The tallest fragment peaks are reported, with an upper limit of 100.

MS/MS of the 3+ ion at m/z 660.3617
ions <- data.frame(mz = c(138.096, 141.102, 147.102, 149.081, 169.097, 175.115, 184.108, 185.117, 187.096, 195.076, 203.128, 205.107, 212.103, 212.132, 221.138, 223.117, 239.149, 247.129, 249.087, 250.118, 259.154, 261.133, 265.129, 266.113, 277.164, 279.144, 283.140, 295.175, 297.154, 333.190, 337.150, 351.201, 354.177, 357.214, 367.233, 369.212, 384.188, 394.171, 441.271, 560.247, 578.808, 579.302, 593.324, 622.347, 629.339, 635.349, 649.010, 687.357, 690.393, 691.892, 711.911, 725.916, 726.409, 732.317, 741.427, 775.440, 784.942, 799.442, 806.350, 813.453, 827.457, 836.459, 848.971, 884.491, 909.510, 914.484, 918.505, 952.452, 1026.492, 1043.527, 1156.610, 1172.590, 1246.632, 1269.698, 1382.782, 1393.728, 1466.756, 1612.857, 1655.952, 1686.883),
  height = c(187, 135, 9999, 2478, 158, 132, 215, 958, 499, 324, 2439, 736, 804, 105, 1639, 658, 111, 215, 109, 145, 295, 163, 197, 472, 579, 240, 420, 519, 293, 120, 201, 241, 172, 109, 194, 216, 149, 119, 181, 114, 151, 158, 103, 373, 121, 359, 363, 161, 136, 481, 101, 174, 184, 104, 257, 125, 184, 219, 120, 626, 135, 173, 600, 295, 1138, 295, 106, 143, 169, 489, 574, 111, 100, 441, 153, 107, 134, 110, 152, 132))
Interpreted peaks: 247.13 [y2]; 384.19 [y3]; 687.36 [y5]; 914.48 [y7]; 1043.53 [y8]; 1156.61 [y9]; 578.81 [y9^2]; 1269.70 [y10]; 635.35 [y10^2]; 1382.78 [y11]; 691.89 [y11^2]; 741.43 [y12^2]; 784.94 [y13^2]; 813.45 [y14^2]; 848.97 [y15^2]; 884.49 [y16^2]; 622.35 [y17^3]; 212.10 [b2]; 283.14 [b3]; 354.18 [b4]; 1026.49 [y8-17]; 195.08 [b2-17]; 265.13 [b3-18]; 266.11 [b3-17]; 337.15 [b4-17]; 394.17 [b5-17]; 184.11 [a2]; 297.15 [internal-PAAG]; 357.21 [internal-GSVI]
Proposed sequence: NPAAGSVILLENLRFHVE [confident, 99%]
Formula: C89H143N25O26; Precursor error: -0.2 ppm; Cleavages seen: 14 of 17; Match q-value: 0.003; Protein: Phosphoglycerate kinase 1 (PGK1, P00558); Order not fixed by the main ion series: N12-L13, R14-F15, V17-E18

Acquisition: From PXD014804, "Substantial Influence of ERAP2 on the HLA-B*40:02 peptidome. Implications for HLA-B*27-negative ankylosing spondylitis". Taxonomy: Homo sapiens. The sample: strain: HMy2.C1R transfected with HLA-B*40:02; material: B lymphoblastoid cells; extract: HLA class I-bound peptides (W6/32 immunoaffinity, acid elution). Keep in mind that nobody digested this sample with a protease before measuring it. Peptides were fragmented with HCD and the spectra were recorded on Q Exactive.